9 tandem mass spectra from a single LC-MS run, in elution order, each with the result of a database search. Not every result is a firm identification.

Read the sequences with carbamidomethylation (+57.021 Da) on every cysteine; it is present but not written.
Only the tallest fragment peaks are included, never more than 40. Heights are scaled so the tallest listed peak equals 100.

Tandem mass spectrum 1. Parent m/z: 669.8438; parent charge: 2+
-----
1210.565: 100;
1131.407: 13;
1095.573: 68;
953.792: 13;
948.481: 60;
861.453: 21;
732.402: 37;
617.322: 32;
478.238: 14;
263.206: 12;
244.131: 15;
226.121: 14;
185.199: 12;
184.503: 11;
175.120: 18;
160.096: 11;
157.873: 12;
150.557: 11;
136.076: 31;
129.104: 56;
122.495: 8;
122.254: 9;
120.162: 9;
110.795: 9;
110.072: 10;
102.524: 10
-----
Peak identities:
* 175.120 = y1
* 732.402 = y7
* 861.453 = y8
* 948.481 = y9
* 1210.565 = y11
* 244.131 = b2
* 478.238 = b4
* 226.121 = b2-H2O
Best candidate: KDFSQ[Deamidated]SQLGTAR - confident
Modified residues: deamidation on Q5
Error: +11.6 ppm
Order not fixed by the main ion series: S6-A11

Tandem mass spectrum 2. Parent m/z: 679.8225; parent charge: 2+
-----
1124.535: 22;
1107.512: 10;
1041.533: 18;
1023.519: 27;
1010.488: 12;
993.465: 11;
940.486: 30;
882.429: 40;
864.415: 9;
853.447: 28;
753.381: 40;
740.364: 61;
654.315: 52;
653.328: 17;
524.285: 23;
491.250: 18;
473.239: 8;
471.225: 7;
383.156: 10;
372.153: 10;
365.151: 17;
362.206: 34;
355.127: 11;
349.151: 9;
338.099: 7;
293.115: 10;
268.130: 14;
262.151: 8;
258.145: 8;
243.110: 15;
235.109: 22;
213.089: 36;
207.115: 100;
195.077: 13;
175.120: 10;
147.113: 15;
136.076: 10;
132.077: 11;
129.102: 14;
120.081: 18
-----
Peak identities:
* 147.113 = y1
* 362.206 = y3
* 491.250 = y4
* 654.315 = y5
* 753.381 = y6
* 882.429 = y7
* 1010.488 = y8
* 1124.535 = y9
* 235.109 = b2
* 349.151 = b3
* 129.102 = y1-H2O
* 258.145 = y2-NH3
* 473.239 = y4-H2O
* 864.415 = y7-H2O
* 993.465 = y8-NH3
* 1107.512 = y9-NH3
* 207.115 = a2
* 243.110 = int NQ
* 293.115 = int YE
* 372.153 = int NQQ[Deamidated]
* 471.225 = int NQQ[Deamidated]V
* 120.081 = imm(F)
* 136.076 = imm(Y)
Best candidate: SFNQQ[Deamidated]VYESQK - confident
Modified residues: deamidation on Q5
Error: +11.4 ppm
Order not fixed by the main ion series: S1-F2, S9-Q10

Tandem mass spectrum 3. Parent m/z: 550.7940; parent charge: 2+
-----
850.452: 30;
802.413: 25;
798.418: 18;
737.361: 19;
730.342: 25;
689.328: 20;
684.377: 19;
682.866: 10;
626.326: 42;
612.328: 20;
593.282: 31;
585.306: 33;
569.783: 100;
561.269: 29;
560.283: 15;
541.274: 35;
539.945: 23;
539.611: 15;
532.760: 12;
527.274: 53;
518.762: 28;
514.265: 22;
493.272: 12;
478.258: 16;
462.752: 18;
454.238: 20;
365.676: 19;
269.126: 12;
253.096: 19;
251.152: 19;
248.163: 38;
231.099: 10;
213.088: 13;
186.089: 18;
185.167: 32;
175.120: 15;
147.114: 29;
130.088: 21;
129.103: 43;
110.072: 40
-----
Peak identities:
* 175.120 = y1
* 560.283 = y5
* 689.328 = y6
* 802.413 = y7
* 186.089 = b2
Best candidate: ANILEAQGQ[Deamidated]R - possible; or ANILEAQ[Deamidated]GQR - unlikely
Too few site-determining ions to place the modification firmly.

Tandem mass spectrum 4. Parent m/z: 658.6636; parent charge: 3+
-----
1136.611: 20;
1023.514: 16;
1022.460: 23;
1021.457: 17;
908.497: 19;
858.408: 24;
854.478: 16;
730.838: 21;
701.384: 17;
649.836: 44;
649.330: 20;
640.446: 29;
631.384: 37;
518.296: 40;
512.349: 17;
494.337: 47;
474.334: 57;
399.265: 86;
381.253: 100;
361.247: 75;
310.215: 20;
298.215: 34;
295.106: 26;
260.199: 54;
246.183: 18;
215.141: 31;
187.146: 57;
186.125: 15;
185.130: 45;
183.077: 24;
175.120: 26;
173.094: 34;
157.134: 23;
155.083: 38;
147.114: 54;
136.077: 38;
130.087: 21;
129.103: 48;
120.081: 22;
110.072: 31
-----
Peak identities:
* 147.114 = y1
* 246.183 = y2
* 518.296 = y5
* 631.384 = y6
* 908.497 = y8
* 1023.514 = y9
* 1136.611 = y10
* 701.384 = y12++
* 129.103 = y1-H2O
* 130.087 = y1-NH3
* 183.077 = b2-H2O
* 173.094 = a2
* 110.072 = imm(H)
* 136.077 = imm(Y)
Best candidate: EAENQ[Deamidated]HKLDNYINSAVK - possible; or EAEN[Deamidated]QHKLDNYINSAVK - possible
Too few site-determining ions to place the modification firmly.

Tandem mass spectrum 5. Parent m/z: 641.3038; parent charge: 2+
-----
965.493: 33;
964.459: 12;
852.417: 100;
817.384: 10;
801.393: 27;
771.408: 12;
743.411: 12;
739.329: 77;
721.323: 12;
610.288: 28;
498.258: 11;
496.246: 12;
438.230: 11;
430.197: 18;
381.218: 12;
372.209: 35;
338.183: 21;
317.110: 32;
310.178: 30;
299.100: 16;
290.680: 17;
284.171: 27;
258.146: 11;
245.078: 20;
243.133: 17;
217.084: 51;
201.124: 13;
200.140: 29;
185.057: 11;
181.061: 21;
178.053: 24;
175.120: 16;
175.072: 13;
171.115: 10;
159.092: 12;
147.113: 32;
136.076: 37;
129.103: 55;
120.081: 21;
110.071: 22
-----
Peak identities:
* 147.113 = y1
* 310.178 = y2
* 381.218 = y3
* 496.246 = y4
* 610.288 = y5
* 739.329 = y6
* 852.417 = y7
* 965.493 = y8
* 317.110 = b3
* 430.197 = b4
* 129.103 = y1-H2O
* 721.323 = y6-H2O
* 185.057 = b2-H2O
* 299.100 = b3-H2O
* 175.072 = a2
* 243.133 = int LE
* 136.076 = imm(Y)
Best candidate: N[Deamidated]SNLLENDAYK - probable; or NSN[Deamidated]LLENDAYK - unlikely
Too few site-determining ions to place the modification firmly.
Modified residues: deamidation on N1
Error: +3.6 ppm
Order not fixed by the main ion series: N1-N3

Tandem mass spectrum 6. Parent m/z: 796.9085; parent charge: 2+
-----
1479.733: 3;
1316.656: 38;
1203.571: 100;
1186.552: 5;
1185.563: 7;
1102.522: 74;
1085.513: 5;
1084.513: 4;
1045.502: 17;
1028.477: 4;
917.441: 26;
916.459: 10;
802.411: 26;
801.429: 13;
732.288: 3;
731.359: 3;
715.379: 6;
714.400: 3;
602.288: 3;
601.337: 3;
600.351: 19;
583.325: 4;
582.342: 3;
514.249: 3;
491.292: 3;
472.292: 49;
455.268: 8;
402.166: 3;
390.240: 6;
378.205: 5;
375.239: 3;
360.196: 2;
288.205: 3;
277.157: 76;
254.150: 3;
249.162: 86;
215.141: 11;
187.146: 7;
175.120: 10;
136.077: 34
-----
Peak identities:
* 175.120 = y1
* 288.205 = y2
* 375.239 = y3
* 472.292 = y4
* 600.351 = y5
* 715.379 = y6
* 802.411 = y7
* 917.441 = y8
* 1045.502 = y9
* 1102.522 = y10
* 1203.571 = y11
* 602.288 = y11++
* 1316.656 = y12
* 1479.733 = y13
* 277.157 = b2
* 390.240 = b3
* 491.292 = b4
* 455.268 = y4-NH3
* 582.342 = y5-H2O
* 583.325 = y5-NH3
* 1028.477 = y9-NH3
* 514.249 = y9-H2O++
* 1084.513 = y10-H2O
* 1185.563 = y11-H2O
* 1186.552 = y11-NH3
* 731.359 = y13-H2O++
* 249.162 = a2
* 187.146 = int IT-CO
* 215.141 = int IT
* 360.196 = int YIT-H2O
* 378.205 = int YIT
* 402.166 = int TGQD
* 136.077 = imm(Y)
* 1085.513 = y10-H2O iso1
Best candidate: IYITGQDSN[Deamidated]QPSLR - probable
Modified residues: deamidation on N9
Error: +11.4 ppm
Order not fixed by the main ion series: none

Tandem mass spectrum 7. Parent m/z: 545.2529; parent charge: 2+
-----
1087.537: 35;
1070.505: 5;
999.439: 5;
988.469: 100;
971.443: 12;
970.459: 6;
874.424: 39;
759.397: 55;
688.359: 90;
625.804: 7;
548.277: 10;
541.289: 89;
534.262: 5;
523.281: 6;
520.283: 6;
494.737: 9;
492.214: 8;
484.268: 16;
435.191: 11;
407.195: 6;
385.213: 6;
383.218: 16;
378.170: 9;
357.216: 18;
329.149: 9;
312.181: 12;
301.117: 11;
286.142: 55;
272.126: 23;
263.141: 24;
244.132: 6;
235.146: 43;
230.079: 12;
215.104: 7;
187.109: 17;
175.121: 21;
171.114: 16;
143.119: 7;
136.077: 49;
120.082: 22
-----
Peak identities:
* 244.132 = y2-H2O
* 136.077 = imm(Y)
Best candidate: YDYWISDK - possible

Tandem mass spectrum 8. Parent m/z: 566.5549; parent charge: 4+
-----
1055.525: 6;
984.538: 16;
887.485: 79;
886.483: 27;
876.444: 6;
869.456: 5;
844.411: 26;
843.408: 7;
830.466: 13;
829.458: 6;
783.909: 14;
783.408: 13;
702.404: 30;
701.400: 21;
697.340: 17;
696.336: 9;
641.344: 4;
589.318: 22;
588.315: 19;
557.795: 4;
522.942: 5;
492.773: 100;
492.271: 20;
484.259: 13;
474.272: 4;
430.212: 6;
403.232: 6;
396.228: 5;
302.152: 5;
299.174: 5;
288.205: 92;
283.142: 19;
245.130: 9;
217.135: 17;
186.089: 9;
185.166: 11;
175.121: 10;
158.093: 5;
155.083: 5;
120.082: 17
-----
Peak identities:
* 175.121 = y1
* 641.344 = y5
* 869.456 = y7
* 1055.525 = y9
* 783.408 = y14++
* 876.444 = y16++
* 158.093 = y1-NH3
* 185.166 = a2
* 783.909 = y14++ iso1
Best candidate: VINALGEPIDGKGEIDSEIHR selected as M+1 - probable
Modified residues: none
Order not fixed by the main ion series: V1-L5, G6-E7, P8-K12, G13-E14, I15-D16, S17-H20

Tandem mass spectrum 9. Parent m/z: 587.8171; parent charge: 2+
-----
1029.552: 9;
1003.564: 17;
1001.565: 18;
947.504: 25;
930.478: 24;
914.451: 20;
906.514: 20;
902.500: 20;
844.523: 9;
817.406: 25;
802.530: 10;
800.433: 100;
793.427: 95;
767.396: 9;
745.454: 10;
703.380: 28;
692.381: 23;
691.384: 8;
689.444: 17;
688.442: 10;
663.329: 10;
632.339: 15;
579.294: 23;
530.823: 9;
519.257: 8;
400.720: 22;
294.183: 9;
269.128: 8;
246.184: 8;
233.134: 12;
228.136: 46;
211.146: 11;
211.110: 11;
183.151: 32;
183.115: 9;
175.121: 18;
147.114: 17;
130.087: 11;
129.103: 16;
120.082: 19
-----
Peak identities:
* 175.121 = y1
* 519.257 = y4
* 632.339 = y5
* 703.380 = y6
* 800.433 = y7
* 400.720 = y7++
* 947.504 = y8
* 228.136 = b2
* 930.478 = y8-NH3
* 211.110 = b2-NH3
* 120.082 = imm(F)
Best candidate: LNFPALNTQ[Deamidated]R - likely; or LNFPALN[Deamidated]TQR - unlikely
Too few site-determining ions to place the modification firmly.

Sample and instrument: The proteins were cleaved with trypsin. Instrument: Orbitrap Fusion Lumos; fragmentation: HCD.